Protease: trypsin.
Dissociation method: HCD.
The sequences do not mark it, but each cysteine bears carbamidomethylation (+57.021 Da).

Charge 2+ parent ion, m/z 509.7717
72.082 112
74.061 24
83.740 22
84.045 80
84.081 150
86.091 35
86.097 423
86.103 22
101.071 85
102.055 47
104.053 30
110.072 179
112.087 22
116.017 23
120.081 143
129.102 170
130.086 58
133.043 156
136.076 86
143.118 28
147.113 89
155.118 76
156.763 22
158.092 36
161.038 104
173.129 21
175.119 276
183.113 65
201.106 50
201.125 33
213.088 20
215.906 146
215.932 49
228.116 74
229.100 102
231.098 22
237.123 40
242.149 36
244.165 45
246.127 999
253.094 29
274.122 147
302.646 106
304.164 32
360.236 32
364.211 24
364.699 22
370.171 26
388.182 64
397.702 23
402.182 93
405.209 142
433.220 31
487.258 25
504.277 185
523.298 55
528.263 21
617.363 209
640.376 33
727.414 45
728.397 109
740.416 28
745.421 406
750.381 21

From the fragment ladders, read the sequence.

Precursor m/z 509.7717, charge 2+, neutral mass 1017.529 Da.

y fragments, read from the C-terminus, starting with one water and one proton (19.018):
y1 175.119: +156.101 = R
y2 304.164: +129.045 = E
y3 405.209: +101.045 = T
y4 504.277: +99.068 = V
y5 617.363: +113.086 = L/I
y6 745.421: +128.058 = Q
Difference between MH+ and the last y ion: 273.12 = a gap consistent with C(+57.02) + L/I, or S + W

b series, N-terminal residue first, counted from a proton (1.007):
b2 274.122: +273.115 = a gap consistent with C(+57.02) + L/I, or S + W
b3 402.182: +128.060 = Q

Together the steps give {273.115}QLVTER, with each open stretch written as its mass. L stands for leucine or isoleucine, which have the same mass.

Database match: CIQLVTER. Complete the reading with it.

273.115: C[Carbamidomethyl]I, 273.115 by calculation
Calculated mass 1017.528 Da; observed 1017.529 Da.

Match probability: 0.99
Peak annotations:
175.12	y1
304.16	y2
405.21	y3
504.28	y4
617.36	y5
745.42	y6
274.12	b2
402.18	b3
158.09	y1-NH3
388.18	y3-NH3
487.26	y4-NH3
727.41	y6-H2O
728.40	y6-NH3
364.21	y6-H2O++
364.70	y6-NH3++
133.04	a1
246.13	a2
173.13	int VT-CO
183.11	int VT-H2O
201.13	int VT
213.09	int TE-H2O
231.10	int TE
242.15	int IQ
72.08	Imm-V
74.06	Imm-T
84.05	Imm-E-H2O
86.10	Imm-L/I
101.07	Imm-Q
102.06	Imm-E
112.09	Imm-R-NH3